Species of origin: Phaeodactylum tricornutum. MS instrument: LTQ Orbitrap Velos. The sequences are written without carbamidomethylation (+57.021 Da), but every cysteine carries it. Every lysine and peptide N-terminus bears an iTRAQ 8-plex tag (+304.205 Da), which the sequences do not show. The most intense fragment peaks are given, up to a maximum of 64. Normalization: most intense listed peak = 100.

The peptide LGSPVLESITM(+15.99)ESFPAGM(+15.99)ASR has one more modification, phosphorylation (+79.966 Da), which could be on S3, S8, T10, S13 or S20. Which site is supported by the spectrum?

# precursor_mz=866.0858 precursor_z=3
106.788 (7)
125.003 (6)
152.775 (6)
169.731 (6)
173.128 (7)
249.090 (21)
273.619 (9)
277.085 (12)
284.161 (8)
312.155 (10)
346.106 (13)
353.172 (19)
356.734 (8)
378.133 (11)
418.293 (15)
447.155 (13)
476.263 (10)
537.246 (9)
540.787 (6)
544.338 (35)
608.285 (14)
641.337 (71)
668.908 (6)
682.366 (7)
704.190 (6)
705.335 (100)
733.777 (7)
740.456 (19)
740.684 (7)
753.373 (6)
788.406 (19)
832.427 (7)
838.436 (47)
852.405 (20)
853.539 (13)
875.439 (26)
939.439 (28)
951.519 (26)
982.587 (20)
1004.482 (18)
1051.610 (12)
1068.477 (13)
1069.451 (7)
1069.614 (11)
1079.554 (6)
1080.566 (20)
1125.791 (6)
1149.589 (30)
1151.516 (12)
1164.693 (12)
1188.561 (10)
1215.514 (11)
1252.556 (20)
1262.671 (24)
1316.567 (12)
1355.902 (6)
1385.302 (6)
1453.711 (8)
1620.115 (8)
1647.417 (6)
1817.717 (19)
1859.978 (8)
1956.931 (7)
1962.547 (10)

Take b5 at 838.436, b6 at 951.519 and b7 at 1080.566: this evidence fits S3 and not S8. ion(s): b5 at 838.436, b6 at 951.519 and b7 at 1080.566 | fits: S3 | does not fit: T10. Take b5 at 838.436, y9 at 939.439 and b6 at 951.519: this evidence fits S3 and not S13. S3 carries the modification: LGS(+79.97)PVLESITM(+15.99)ESFPAGM(+15.99)ASR.

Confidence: confident
Annotation:
  249.090 internal-TM(+15.99)
  277.085 internal-M(+15.99)E
  353.172 y7++
  378.133 internal-TM(+15.99)E
  418.293 b1
  537.246 y5
  544.338 b3-H3PO4
  608.285 y6
  641.337 y7-CH4SO
  705.335 y7
  740.456 b5-H3PO4
  788.406 y8-CH4SO
  838.436 b5
  852.405 y8
  853.539 b6-H3PO4
  875.439 y9-CH4SO
  939.439 y9
  951.519 b6
  982.587 b7-H3PO4
  1004.482 y10-CH4SO
  1068.477 y10
  1069.614 b8-H3PO4
  1080.566 b7
  1149.589 b8-H2O
  1151.516 y11-CH4SO
  1215.514 y11
  1252.556 y12-CH4SO
  1262.671 b9-H2O
  1316.567 y12